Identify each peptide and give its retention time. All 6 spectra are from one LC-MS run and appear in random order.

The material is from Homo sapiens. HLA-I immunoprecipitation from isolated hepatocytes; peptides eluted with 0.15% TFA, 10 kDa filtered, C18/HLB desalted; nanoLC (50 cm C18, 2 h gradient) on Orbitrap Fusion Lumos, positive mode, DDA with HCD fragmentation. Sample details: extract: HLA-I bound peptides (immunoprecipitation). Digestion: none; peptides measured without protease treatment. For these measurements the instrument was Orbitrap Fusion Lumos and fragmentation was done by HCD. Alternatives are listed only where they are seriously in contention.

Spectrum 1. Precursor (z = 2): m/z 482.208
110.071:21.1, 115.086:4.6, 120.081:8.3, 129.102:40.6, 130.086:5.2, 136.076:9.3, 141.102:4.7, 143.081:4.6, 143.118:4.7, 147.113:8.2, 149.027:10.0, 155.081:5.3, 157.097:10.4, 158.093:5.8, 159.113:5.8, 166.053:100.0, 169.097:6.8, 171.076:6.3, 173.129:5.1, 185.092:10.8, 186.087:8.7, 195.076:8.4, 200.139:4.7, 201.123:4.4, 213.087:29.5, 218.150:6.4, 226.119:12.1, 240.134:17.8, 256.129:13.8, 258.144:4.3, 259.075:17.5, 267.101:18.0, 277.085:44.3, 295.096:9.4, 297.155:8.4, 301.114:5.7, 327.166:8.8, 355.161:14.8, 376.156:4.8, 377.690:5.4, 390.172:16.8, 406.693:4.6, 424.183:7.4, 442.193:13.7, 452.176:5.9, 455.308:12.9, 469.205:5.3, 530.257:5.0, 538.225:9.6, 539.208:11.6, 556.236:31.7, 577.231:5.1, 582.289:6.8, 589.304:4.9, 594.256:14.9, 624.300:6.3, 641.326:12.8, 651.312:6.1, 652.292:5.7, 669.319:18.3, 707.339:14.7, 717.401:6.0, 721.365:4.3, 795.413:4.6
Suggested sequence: SPAADNIEM(+15.99) 99%
Assigned peaks:
int AA-CO 115.086
int PA-CO 141.102
int AA 143.081
a2 157.097
y1 166.053
int PA 169.097
b2 185.092
int PAA 240.134
b3 256.129
y2-H2O 277.085
y2 295.096
int ADN 301.114
b4 327.166
int PAAD 355.161
y3-H2O 390.172
b5-H2O 424.183
b5 442.193
int PAADN 469.205
b6-H2O 538.225
b6-NH3 539.208
b6 556.236
int PAADNI 582.289
a7 641.326
b7-H2O 651.312
b7-NH3 652.292
b7 669.319
tR = 33.2 min

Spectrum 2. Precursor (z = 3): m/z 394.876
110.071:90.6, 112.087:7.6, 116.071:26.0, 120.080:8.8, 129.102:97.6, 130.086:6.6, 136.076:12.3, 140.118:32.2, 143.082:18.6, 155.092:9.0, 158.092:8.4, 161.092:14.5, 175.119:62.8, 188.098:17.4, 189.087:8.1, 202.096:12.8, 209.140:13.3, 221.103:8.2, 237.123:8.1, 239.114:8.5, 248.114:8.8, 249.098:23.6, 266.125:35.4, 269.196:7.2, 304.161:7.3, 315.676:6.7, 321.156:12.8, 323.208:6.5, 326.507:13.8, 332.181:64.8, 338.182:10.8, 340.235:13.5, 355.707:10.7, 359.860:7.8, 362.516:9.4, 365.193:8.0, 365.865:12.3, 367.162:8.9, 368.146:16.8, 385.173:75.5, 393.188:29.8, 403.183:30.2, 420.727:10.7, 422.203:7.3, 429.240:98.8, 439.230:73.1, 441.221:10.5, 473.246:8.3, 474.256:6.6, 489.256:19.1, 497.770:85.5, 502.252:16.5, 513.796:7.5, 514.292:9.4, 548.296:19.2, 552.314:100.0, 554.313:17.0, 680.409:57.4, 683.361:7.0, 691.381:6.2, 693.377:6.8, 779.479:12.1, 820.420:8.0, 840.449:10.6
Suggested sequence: STHFRIHER 99%
Assigned peaks:
imm. H 110.071
imm. R-NH3 112.087
imm. F 120.080
y1-NH3 158.092
a2 161.092
y1 175.119
b2 189.087
y2 304.161
y7+++ 332.181
y5++ 355.707
y8+++ 365.865
y6-NH3++ 420.727
y6++ 429.240
y3 441.221
y7-NH3++ 489.256
y7++ 497.770
y8++ 548.296
y5-NH3 693.377
y6-NH3 840.449
tR = 21.8 min

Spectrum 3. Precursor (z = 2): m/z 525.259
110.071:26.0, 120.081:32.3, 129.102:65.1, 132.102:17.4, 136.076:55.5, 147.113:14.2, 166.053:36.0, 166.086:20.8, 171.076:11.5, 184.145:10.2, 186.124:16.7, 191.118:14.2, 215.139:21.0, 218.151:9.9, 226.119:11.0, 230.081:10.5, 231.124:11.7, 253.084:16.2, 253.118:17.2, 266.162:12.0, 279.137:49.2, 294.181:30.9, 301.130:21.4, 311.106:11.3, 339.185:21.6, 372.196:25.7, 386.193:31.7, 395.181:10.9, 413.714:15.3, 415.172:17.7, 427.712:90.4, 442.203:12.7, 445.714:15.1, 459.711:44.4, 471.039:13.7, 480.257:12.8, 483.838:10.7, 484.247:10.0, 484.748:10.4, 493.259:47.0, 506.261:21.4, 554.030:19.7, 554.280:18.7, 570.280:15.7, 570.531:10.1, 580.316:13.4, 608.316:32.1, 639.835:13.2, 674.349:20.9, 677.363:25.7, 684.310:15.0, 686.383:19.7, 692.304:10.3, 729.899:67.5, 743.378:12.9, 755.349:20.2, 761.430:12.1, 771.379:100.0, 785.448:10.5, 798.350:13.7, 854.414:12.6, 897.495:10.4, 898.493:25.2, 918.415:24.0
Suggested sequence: KHDVGAYM(+15.99)L 99%
Assigned peaks:
imm. H 110.071
y1 132.102
imm. Y 136.076
y2-CH4SO 215.139
b2 266.162
y2 279.137
b7++ 386.193
y3 442.203
b8++ 459.711
b4 480.257
p-CH4SO++ 493.259
y5-CH4SO 506.261
b6 608.316
b7 771.379
b8-CH4SO 854.414
b8 918.415
tR = 40.1 min

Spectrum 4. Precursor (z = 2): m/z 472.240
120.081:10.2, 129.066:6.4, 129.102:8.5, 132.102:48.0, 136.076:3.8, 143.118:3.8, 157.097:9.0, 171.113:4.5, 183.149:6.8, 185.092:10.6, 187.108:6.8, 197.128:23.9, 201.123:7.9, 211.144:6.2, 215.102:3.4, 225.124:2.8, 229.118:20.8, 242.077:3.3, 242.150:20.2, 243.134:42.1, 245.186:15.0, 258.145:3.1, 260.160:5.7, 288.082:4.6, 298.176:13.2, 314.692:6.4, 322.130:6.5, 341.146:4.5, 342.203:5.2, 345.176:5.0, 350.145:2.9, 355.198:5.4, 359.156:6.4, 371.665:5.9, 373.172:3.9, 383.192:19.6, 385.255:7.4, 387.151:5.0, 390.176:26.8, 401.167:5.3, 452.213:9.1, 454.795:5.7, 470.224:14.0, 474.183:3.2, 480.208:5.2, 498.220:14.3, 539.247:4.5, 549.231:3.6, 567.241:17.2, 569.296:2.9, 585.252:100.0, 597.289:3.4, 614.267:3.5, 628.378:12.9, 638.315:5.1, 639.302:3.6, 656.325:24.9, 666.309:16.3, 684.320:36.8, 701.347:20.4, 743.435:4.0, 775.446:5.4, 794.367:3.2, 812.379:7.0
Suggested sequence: SPIGDDVQL 99%
Assigned peaks:
y1 132.102
int IG-CO 143.118
a2 157.097
int IG 171.113
int PI-CO 183.149
b2 185.092
int DV-CO 187.108
int PI 211.144
int DV 215.102
y2-H2O 242.150
y2-NH3 243.134
y2 260.160
int GDD 288.082
b3 298.176
y3-NH3 342.203
b4 355.198
int PIGD 383.192
int GDDV 387.151
int IGDD 401.167
b5-H2O 452.213
b5 470.224
int PIGDD 498.220
b6-H2O 567.241
b6 585.252
int PIGDDV 597.289
a7 656.325
b7-H2O 666.309
b7 684.320
b8-H2O 794.367
b8 812.379
tR = 63.1 min

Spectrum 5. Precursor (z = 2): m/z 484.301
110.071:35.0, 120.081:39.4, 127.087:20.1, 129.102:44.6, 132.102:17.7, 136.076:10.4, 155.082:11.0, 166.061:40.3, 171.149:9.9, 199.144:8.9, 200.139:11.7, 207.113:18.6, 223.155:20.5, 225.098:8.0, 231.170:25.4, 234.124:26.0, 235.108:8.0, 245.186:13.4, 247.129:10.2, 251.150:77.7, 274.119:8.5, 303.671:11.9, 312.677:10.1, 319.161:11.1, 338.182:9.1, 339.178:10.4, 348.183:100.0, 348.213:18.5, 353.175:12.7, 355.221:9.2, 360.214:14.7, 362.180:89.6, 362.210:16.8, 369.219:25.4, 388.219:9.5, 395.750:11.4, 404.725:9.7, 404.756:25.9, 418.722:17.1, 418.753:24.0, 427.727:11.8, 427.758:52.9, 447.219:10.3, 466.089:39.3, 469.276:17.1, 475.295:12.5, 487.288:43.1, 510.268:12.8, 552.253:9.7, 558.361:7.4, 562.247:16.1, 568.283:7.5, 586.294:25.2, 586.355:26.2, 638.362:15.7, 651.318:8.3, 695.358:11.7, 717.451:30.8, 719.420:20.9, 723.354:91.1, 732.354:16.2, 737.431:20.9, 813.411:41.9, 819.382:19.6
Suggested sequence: IHSTAKVVL 99%
Assigned peaks:
imm. H 110.071
y1 132.102
a2 223.155
y2 231.170
b2 251.150
b3 338.182
b7-H2O++ 360.214
b7++ 369.219
int STAK 388.219
b8++ 418.753
y8++ 427.758
p-H2O++ 475.295
b5 510.268
b6 638.362
y7 717.451
b7-H2O 719.420
b7 737.431
tR = 38.1 min

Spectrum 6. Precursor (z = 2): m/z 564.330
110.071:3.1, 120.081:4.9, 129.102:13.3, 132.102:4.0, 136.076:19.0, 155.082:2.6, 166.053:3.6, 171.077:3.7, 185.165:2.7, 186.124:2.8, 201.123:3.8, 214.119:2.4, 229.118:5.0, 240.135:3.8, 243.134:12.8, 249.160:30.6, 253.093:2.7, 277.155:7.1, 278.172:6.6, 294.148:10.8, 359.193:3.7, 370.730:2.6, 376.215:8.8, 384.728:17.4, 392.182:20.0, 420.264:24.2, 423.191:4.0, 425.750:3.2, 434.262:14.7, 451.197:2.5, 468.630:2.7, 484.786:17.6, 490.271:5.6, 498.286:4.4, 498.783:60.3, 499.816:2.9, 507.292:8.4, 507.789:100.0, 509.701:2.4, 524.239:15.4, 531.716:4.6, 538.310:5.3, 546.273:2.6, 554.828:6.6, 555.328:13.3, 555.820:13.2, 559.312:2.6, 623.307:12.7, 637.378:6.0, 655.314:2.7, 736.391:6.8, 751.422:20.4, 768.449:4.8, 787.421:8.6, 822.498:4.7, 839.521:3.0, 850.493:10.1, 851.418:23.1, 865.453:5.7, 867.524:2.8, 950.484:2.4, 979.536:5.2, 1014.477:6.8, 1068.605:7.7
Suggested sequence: RRIEVNVEL 99%
Assigned peaks:
y1 132.102
y2-H2O 243.134
b4++ 278.172
b6-NH3++ 376.215
b6++ 384.728
b7-NH3++ 425.750
b7++ 434.262
b8-NH3++ 490.271
b8++ 498.783
b4-NH3 538.310
p-NH3++ 555.820
b5-NH3 637.378
b6-NH3 751.422
b6 768.449
a7 839.521
b7-NH3 850.493
b7 867.524
b8-NH3 979.536
tR = 51.9 min